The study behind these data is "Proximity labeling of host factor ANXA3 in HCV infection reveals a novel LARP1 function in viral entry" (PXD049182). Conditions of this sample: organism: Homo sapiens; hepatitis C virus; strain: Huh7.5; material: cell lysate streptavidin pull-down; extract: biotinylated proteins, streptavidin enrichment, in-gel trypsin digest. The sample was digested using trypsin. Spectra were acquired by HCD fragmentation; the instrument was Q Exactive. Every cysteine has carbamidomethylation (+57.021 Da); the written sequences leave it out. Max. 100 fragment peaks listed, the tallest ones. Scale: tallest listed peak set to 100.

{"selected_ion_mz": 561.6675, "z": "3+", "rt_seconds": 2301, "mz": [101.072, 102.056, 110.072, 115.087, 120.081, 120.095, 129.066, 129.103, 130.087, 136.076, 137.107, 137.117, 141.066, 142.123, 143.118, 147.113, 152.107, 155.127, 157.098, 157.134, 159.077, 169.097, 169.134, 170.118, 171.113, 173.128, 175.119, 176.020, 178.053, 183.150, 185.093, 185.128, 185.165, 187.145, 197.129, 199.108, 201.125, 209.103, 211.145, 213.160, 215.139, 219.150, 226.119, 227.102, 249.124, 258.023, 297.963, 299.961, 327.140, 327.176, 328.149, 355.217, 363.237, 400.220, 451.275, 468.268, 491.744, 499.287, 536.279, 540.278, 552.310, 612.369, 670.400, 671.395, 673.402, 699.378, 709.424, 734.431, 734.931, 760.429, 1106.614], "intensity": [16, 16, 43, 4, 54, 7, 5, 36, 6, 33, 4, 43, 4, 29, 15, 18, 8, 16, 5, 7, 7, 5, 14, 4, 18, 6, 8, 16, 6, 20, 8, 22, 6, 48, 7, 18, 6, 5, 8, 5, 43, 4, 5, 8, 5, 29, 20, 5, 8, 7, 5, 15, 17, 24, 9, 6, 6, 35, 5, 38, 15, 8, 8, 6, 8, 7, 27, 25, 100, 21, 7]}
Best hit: LTPVR(+10)PAAASPIVSGAR(+10)
P(correct): 0.99
Mods: a heavy SILAC label on R5 and a heavy SILAC label on R17
Monoisotopic mass: 1681.9742 Da
Intensity explained: 32%
Cleavages seen: 8 of 16
Protein: Lysine-specific demethylase 2A (KDM2A, Q9Y2K7)
Residues: 549-565
Stretches of unproven order: L1-T2, P3-R5, P6-S10, G15-A16
What each peak is:
157.098	y3^2
185.128	y1
187.145	a2
197.129	b2-H2O
215.139	b2
355.217	y7^2
363.237	internal PVR(+10)
400.220	y4
499.287	y5
612.369	y6
709.424	y7
734.931	y15^2
1106.614	y12